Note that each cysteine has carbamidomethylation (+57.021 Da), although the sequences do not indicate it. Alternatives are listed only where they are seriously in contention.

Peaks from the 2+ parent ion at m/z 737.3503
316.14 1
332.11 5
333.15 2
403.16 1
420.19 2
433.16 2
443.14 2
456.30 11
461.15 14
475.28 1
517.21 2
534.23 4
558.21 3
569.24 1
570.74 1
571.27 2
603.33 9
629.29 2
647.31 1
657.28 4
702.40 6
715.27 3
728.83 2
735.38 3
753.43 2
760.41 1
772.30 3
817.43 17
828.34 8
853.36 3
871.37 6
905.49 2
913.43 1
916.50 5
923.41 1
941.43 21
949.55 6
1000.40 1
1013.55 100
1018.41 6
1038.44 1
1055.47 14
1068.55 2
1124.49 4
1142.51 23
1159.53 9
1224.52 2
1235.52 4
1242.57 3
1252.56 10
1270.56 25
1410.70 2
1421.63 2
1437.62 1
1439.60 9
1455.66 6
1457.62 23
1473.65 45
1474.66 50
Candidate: SDEEPVDVM[Oxidation]PAIR [almost certain, 99%]
Mods: oxidation on M9 | Elemental formula: C61H100N16O24S | Calculated monoisotopic mass: 1472.6817 Da | Mass error: +2.9 ppm | Explained intensity: 40% | Cleavages seen: 7 of 12 | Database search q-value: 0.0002 | Residues whose order the peaks leave open: S1-E3, P10-R13
Assignments:
1013.55 y9
817.43 y7
461.15 b4
456.30 y4
603.33 y5
702.40 y6
1018.41 b9
949.55 y9-CH4SO
871.37 b8
332.11 b3
916.50 y8
657.28 b6
853.36 b8-H2O
772.30 b7
433.16 a4
443.14 b4-H2O
753.43 y7-CH4SO
728.83 p-NH3^2
1000.40 b9-H2O
316.14 int M[Oxidation]PA

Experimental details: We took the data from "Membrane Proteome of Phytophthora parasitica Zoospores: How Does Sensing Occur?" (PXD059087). Source organism: Phytophthora nicotianae. The enzyme used for digestion was trypsin. Instrument used: timsTOF Pro.